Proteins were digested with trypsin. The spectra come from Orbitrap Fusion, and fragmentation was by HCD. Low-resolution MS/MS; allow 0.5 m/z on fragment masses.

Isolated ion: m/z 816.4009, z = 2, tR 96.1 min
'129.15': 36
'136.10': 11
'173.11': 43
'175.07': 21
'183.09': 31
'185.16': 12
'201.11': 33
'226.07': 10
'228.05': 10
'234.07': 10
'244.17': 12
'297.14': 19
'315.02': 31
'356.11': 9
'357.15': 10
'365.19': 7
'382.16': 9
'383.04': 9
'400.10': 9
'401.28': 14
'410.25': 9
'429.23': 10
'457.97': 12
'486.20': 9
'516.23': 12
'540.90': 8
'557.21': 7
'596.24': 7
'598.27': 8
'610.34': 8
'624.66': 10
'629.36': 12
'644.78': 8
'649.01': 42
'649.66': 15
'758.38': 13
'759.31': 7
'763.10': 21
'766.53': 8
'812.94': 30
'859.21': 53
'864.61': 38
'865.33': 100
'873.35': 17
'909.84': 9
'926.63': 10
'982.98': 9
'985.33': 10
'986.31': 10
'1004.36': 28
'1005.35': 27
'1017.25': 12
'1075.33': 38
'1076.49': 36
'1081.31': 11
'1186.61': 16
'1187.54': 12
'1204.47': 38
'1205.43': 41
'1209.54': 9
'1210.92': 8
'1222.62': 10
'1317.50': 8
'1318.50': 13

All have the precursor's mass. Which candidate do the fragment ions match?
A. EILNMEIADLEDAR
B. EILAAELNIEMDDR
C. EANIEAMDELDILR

Best fit: C

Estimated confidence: confident, 99%
Peak annotations:
173.11 a2
175.07 y1
183.09 b2-H2O
201.11 b2
297.14 b3-H2O
315.02 b3
400.10 a4
401.28 y3
410.25 b4-H2O
516.23 y4
557.21 b5
629.36 y5
758.38 y6
873.35 y7
985.33 b9-H2O
986.31 b9-NH3
1004.36 y8
1075.33 y9
1204.47 y10
1317.50 y11